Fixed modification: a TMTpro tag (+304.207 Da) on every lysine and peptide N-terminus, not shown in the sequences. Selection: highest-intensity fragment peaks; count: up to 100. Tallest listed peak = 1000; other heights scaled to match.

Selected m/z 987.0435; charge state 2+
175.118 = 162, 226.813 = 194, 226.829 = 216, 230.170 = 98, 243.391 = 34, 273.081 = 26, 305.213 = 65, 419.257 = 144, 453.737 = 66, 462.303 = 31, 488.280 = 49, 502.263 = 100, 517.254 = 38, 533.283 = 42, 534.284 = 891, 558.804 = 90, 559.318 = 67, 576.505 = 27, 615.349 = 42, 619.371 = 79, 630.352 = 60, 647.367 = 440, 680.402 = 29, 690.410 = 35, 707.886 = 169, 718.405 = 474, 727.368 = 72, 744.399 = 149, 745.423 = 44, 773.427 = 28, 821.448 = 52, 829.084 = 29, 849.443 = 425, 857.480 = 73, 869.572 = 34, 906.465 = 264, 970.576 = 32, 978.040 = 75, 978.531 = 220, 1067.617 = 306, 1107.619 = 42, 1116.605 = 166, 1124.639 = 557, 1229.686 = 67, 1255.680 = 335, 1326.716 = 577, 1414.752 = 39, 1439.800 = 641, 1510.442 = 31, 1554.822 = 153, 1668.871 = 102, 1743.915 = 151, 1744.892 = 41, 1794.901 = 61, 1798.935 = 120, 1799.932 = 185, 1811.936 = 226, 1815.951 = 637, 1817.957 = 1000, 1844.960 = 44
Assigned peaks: 175.118 = y1+ | 305.213 = intact tag | 419.257 = b1+ | 488.280 = y4+ | 517.254 = b2-NH3+ | 534.284 = b2+ | 559.318 = y5+ | 619.371 = a3+ | 630.352 = y6+ | 647.367 = b3+ | 690.410 = a4+ | 718.405 = b4+ | 727.368 = y7-NH3+ | 744.399 = y7+ | 821.448 = a5+ | 849.443 = b5+ | 857.480 = y8+ | 906.465 = b6+ | 978.040 = prec-H2O++ | 978.531 = prec-NH3++ | 1067.617 = y10+ | 1107.619 = y11-NH3+ | 1116.605 = b8+ | 1124.639 = y11+ | 1229.686 = b9+ | 1255.680 = y12+ | 1326.716 = y13+ | 1414.752 = b11+ | 1439.800 = y14+ | 1554.822 = y15+
First choice: NDIAMGPLINAAALER
Confidence: firm
Modified residues: only the fixed ones; Formula: C79[13C]7H146N22[15N]2O26S; Backbone bonds with an ion: 12 of 15; Order not fixed by the main ion series: P7-L8, A13-E15

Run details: Proteolysis was carried out with trypsin. Run on Orbitrap Fusion Lumos.